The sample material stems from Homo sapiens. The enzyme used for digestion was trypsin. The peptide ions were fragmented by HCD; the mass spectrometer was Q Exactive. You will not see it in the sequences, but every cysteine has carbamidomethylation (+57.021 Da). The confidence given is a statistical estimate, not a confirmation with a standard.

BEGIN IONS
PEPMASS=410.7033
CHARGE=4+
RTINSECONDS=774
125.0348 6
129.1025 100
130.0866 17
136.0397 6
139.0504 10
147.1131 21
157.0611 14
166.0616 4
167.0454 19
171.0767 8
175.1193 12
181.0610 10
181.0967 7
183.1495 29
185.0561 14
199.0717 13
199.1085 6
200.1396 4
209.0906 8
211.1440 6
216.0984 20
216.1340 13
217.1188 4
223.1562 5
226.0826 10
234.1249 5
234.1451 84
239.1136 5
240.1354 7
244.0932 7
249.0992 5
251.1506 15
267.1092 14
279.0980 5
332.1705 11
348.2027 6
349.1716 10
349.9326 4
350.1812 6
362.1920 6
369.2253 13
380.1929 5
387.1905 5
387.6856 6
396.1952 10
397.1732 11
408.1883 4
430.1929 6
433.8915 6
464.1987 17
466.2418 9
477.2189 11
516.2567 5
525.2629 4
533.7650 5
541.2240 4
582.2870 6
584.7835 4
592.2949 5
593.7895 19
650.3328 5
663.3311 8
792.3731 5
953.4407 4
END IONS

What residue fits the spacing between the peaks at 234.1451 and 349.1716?
gap=115.0265; residue=aspartate (D); residue mass=115.0269

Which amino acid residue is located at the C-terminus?
Lysine, symbol K.

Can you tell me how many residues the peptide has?
The peptide is 14 residues long.

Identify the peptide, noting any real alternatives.
NEPLHEKEAKDDSK, high, 99%

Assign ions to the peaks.
y1-H2O 129.1025, y2 234.1451, int. PL-CO 183.1495, y1 147.1131, a2 216.0984, y10++ 593.7895, y4 464.1987, y1-NH3 130.0866, int. LH 251.1506, int. HE 267.1092, y2-H2O 216.1340, y6++ 332.1705, y3 349.1716, y10+++ 396.1952, b2-H2O 226.0826, y12+++ 466.2418, y6 663.3311, b2 244.0932, int. AKDD 430.1929, y11+++ 433.8915, y12++++ 13C 350.1812, int. PL 211.1440, int. PLH 348.2027, y7-H2O++ 387.6856, y11++ 650.3328, int. LH-CO 223.1562, int. EKE 387.1905, int. LHE 380.1929, y9-H2O++ 516.2567, y5 592.2949, int. HE-H2O 249.0992, y7 792.3731, int. HE-CO 239.1136, int. AK 200.1396, y12++++ 349.9326, y9++ 525.2629, y10-H2O++ 584.7835, y2-NH3 217.1188